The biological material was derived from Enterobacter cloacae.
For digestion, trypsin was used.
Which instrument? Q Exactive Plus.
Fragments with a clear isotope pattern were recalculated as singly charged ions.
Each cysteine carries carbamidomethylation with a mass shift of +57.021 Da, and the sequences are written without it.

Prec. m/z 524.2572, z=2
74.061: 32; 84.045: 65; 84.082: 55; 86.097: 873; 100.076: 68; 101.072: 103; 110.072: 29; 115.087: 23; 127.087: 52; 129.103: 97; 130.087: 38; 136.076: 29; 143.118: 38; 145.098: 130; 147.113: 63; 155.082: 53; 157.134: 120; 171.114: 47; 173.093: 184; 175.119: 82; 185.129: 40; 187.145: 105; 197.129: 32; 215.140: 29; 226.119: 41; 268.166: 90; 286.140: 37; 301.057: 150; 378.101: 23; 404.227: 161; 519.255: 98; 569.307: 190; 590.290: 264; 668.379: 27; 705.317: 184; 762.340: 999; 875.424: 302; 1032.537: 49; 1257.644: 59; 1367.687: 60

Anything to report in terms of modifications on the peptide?
No modifications to list.

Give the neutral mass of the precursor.
It is 1046.500 Da, since (m/z − 1.00728) × 2 gives that value.

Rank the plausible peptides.
ATIGDADSAAR [firm, 99%]

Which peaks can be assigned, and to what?
y1 175.12, y4 404.23, y5 519.26, y6 590.29, y7 705.32, y8 762.34, y9 875.42, b2 173.09, b2-H2O 155.08, b3-H2O 268.17, a2 145.10, internal-IG-CO 143.12, internal-IG 171.11, internal-TI-CO 187.15, internal-TI-H2O 197.13, internal-TI 215.14, internal-IGD 286.14, imm T 74.06, imm L/I 86.10